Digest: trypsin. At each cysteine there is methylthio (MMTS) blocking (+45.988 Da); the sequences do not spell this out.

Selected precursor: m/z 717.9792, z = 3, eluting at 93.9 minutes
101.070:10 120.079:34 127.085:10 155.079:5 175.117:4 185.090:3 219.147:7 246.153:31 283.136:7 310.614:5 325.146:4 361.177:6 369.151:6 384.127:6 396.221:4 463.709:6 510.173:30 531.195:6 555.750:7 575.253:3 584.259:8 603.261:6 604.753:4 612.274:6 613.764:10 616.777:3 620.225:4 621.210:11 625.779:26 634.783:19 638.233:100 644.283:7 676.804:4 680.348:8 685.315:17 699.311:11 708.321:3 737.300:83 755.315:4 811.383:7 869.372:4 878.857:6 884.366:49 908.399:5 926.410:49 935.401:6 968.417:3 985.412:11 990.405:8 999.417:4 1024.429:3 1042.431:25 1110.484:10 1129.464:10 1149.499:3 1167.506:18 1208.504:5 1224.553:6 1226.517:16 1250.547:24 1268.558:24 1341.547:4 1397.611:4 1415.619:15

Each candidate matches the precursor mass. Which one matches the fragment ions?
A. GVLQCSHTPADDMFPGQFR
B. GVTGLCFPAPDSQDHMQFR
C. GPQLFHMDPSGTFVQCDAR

Answer: C, GPQLFHMDPSGTFVQCDAR. Matched b and y ions by option: 1 for A, 1 for B and 31 for C.

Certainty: high
Annotation: 175.12 (y1), 246.15 (y2), 361.18 (y3), 510.17 (y4), 638.23 (y5), 737.30 (y6), 369.15 (y6 2+), 884.37 (y7), 985.41 (y8), 1042.43 (y9), 1129.46 (y10), 1226.52 (y11), 613.76 (y11 2+), 1341.55 (y12), 878.86 (y15 2+), 935.40 (y16 2+), 999.42 (y17 2+), 155.08 (b2), 283.14 (b3), 396.22 (b4), 680.35 (b6), 811.38 (b7), 926.41 (b8), 463.71 (b8 2+), 1110.48 (b10), 555.75 (b10 2+), 1167.51 (b11), 584.26 (b11 2+), 1268.56 (b12), 634.78 (b12 2+), 1415.62 (b13), 708.32 (b13 2+), 620.23 (y5-H2O), 621.21 (y5-NH3), 310.61 (y5-H2O 2+), 1024.43 (y9-H2O), 1208.50 (y11-H2O), 604.75 (y11-H2O 2+), 908.40 (b8-H2O), 1149.50 (b11-H2O), 575.25 (b11-H2O 2+), 1250.55 (b12-H2O), 625.78 (b12-H2O 2+), 1397.61 (b13-H2O), 699.31 (b13-H2O 2+), 127.09 (a2), 185.09 (PS internal), 384.13 (HMD internal), 531.20 (FHMD internal), 101.07 (immonium Q), 120.08 (immonium F)